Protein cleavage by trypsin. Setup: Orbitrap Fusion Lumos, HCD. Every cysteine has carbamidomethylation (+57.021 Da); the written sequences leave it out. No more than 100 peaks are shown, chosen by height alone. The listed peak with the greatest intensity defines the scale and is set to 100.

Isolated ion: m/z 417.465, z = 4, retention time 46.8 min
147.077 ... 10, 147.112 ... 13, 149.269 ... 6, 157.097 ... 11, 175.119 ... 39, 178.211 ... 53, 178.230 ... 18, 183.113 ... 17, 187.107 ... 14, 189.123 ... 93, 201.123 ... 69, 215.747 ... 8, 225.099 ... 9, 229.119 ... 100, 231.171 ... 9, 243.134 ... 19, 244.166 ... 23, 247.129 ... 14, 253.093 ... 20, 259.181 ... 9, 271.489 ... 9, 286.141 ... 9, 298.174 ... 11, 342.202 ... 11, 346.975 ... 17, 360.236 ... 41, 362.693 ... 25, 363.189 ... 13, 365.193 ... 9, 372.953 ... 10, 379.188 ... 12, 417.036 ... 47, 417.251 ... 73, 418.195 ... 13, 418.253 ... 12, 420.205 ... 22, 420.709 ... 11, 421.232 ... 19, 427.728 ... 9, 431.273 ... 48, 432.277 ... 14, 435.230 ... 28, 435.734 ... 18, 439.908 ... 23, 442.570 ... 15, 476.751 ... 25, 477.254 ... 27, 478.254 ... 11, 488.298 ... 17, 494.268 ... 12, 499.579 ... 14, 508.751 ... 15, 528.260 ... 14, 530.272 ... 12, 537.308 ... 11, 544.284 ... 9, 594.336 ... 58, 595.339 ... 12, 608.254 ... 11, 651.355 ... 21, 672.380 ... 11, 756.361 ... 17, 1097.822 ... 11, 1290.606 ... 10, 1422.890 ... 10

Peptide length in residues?
12 amino acid residues.

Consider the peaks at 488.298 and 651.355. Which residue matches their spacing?
The gap comes to 163.057. The residue that fits is tyrosine (Y), residue mass 163.063.

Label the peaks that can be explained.
  175.119 y1 +R
  488.298 y3 +AK(gg)
  651.355 y4 +Y
  229.119 b2 +LD
  494.268 b4 +HK
  756.361 b6 +FD
  435.230 b7++ +L
  508.751 b8++ +M(ox)
  477.254 b4-NH3
  201.123 a2
  528.260 internal-DHKF
  435.734 b7++ M+1
  478.254 b4-NH3 M+1

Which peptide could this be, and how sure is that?
LDHKFDLM(ox)YAK(gg)R - 0.99

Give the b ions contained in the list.
b2, b4, b6, b7 and b8.

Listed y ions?
y1, y3 and y4.

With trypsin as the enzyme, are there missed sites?
Cleavage was missed after K4, for a total of 1.